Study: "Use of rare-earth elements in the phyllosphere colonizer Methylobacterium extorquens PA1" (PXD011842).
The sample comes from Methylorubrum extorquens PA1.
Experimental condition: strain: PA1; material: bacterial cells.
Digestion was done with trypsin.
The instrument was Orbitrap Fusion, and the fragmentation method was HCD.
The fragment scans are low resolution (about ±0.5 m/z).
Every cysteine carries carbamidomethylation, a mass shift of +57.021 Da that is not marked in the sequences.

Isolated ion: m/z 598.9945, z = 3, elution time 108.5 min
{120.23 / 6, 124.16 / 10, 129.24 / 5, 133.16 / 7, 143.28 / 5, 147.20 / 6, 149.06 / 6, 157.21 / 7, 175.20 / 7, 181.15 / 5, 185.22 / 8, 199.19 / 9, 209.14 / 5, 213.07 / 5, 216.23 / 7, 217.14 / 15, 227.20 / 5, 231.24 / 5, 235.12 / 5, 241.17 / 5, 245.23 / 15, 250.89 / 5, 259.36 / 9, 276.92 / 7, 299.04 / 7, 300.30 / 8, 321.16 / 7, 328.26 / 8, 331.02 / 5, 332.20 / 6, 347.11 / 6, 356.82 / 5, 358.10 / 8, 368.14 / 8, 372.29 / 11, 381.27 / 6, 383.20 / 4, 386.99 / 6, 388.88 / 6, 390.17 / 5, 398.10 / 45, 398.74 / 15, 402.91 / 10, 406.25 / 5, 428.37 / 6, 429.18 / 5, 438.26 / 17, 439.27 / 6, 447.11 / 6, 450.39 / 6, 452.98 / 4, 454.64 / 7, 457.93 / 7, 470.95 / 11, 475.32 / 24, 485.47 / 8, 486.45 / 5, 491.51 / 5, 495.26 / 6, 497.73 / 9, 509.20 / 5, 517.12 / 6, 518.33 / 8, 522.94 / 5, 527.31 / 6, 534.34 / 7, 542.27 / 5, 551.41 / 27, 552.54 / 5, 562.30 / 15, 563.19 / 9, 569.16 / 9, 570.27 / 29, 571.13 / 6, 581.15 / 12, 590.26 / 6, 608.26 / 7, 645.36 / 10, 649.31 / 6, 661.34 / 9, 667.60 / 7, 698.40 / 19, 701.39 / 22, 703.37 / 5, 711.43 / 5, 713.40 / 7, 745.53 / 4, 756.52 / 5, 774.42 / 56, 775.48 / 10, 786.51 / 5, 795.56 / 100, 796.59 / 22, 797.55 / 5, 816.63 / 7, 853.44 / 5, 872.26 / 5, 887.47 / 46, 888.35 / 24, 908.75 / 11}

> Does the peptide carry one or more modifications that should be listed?
No, none to report.

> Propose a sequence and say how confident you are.
LADPTFELLPFLGFSK
Match confidence: 0.99

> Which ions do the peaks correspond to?
mz,ion
147.20,y1
157.21,a2
185.22,b2
217.14,y2-NH3
381.27,y3
398.10,y7(2+)
438.26,y4
439.27,y4+i
534.34,y5-NH3
551.41,y5
552.54,y5+i
645.36,b6
698.40,y6
774.42,b7
775.48,b7+i
795.56,y7
796.59,y7+i
887.47,b8
888.35,b8+i

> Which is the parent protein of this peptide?
Vitamin B12-dependent ribonucleotide reductase (KEC54_06265, A0AAX3WK31), residues 801 to 816 (not unique: other genes encoding it, 2).

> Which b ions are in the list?
b2, b6, b7 and b8.

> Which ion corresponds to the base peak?
m/z 795.56 is due to y7, that is, the last 7 residues (PFLGFSK), charge 1+.

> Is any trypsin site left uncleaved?
No missed cleavages.